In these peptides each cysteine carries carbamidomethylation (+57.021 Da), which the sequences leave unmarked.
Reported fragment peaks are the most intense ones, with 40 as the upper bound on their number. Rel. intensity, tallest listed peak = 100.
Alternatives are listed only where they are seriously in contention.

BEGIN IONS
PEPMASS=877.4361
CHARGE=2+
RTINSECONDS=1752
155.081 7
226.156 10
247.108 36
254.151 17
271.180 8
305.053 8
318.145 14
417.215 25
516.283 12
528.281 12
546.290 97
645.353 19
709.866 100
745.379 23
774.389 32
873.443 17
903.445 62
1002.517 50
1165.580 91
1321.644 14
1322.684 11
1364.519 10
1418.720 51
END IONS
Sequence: YTAPGVYVEEVPSSQK 99%
Modified residues: none
Calculated monoisotopic mass: 1752.8570 Da
Precursor mass error: +0.4 ppm
Explained intensity: 91%
Bonds covered: 9 of 15
Protein: Phage tail sheath protein (FEAC_28460, A0A0D8FR14)
Position in protein: 4-19
Order not fixed by the main ion series: Y1-T2, G5-V6, P12-K16
What each peak is: y5 (546.290); y6 (645.353); y7 (774.389); y8 (903.445); y9 (1002.517); y10 (1165.580); y12 (1321.644); y13 (1418.720); y13++ (709.866); y14++ (745.379); y5-H2O (528.281); b2-H2O (247.108); b3-H2O (318.145); internal PG (155.081); internal PGV (254.151); internal PGVY (417.215); internal PGVYV (516.283)

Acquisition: The biological material was derived from Ferrimicrobium acidiphilum DSM 19497. The sample: strain: DSM 19497; material: cells. Proteolysis: trypsin. Note that the data were acquired on Orbitrap Fusion with HCD fragmentation.